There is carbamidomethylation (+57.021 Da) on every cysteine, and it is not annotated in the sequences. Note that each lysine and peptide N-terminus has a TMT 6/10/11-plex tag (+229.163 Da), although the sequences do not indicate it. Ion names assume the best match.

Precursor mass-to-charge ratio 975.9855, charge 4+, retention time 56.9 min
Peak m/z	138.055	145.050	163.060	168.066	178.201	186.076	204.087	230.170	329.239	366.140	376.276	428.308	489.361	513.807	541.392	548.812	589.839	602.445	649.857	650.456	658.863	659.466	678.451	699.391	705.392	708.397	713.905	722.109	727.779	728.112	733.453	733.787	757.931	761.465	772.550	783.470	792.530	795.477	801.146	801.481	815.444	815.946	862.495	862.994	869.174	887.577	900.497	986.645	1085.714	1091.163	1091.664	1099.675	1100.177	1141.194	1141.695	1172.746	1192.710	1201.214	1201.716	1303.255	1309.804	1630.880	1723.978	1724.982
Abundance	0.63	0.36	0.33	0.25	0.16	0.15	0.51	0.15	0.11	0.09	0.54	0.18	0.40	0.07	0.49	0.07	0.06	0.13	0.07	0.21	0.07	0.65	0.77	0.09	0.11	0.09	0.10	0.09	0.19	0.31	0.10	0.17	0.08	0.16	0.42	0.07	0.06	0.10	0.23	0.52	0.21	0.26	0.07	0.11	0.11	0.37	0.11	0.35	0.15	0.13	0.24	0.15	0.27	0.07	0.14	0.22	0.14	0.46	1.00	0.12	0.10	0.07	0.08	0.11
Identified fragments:
mz,ion
376.276,y1 +K
489.361,y2 +I
602.445,y3 +L
659.466,y4 +G
772.550,y5 +I
887.577,y6 +D
986.645,y7 +V
1085.714,y8 +V
1172.746,y9 +S
1309.804,y10 +H
329.239,b1 +V
428.308,b2 +V
541.392,b3 +L
678.451,b4 +H
513.807,b7 2+ +PNH
713.905,b11 2+
548.812,b8-NH3 2+
705.392,b11-NH3 2+
650.456,a4
138.055,oxonium HexNAc fragment
168.066,oxonium HexNAc-2H2O
186.076,oxonium HexNAc-H2O
204.087,oxonium HexNAc
366.140,oxonium HexHexNAc
733.453,Y0 3+
801.146,Y1 3+
1099.675,Y0 2+
1201.214,Y1 2+
230.170,intact tag
733.787,Y0 3+ iso1
801.481,Y1 3+ iso1
1100.177,Y0 2+ iso1
1201.716,Y1 2+ iso1
Best candidate: VVLHPN(HexNAc2Hex8)HSVVDIGLIK (0.90)
Modified residues: an N-glycan of composition HexNAc2Hex8 on N6; Chemical formula: C160[13C]8H280N26[15N]2O75; Precursor mass error: -0.9 ppm; Intensity explained: 70%; Bond coverage: 14 of 15; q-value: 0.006; From protein: Haptoglobin (Hp, Q61646); Observed mass: 3899.913 Da

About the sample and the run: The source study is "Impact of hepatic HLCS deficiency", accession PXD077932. The sample analysed here came from Mus musculus. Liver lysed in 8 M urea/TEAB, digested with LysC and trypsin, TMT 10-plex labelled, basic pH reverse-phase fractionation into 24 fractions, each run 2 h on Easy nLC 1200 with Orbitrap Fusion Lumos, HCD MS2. Recorded for this sample: run type: fraction series; material: liver; genotype: Hlcs floxed; time: 24 h fasted; tmt mix: eGFP-injected control and iCre-injected Hlcs liver knockout; fraction: 10. Enzyme used for proteolysis: trypsin. Instrument: Orbitrap Fusion Lumos, HCD.